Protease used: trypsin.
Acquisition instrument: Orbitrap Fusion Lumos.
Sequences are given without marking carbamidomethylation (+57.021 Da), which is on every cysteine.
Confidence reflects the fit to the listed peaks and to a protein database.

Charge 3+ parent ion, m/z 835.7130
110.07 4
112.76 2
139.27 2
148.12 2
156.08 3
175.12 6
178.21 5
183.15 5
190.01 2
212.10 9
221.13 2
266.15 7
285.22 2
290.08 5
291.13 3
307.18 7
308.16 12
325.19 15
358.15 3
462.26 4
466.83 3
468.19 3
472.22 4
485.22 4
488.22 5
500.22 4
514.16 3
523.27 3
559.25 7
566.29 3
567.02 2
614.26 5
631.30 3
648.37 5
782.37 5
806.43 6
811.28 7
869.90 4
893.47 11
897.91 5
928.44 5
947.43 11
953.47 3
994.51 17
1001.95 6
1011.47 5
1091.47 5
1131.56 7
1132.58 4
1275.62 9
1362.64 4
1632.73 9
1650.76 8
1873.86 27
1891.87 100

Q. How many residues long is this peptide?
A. Its length is 26 residues.

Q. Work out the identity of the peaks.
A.
175.12	y1
462.26	y4
648.37	y6
806.43	y8
893.47	y9
994.51	y10
1131.56	y11
566.29	y11++
1275.62	y13
1362.64	y14
782.37	y17++
1650.76	y18
897.91	y20++
1891.87	y21
212.10	b2
325.19	b3
485.22	b4
614.26	b5
1632.73	y18-H2O
1873.86	y21-H2O
1001.95	y22-H2O++
307.18	b3-H2O
308.16	b3-NH3
468.19	b4-NH3
290.08	int. CE
500.22	int. PLCE
110.07	immonium H

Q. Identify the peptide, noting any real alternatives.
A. NPLCEPGSSGGSSGSHTSSASVTSVR
Estimated confidence: 0.99
Could also be: none

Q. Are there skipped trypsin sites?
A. Count: 0.

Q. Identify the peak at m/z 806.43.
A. mz=806.43; ion=y8; description=the last 8 residues (SASVTSVR), charge 1+

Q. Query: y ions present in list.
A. y1, y4, y6, y8, y9, y10, y11, y13, y14, y17, y18, y20 and y21.

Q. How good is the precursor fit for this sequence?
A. The expected m/z is 835.7139, making the error -1.0 ppm.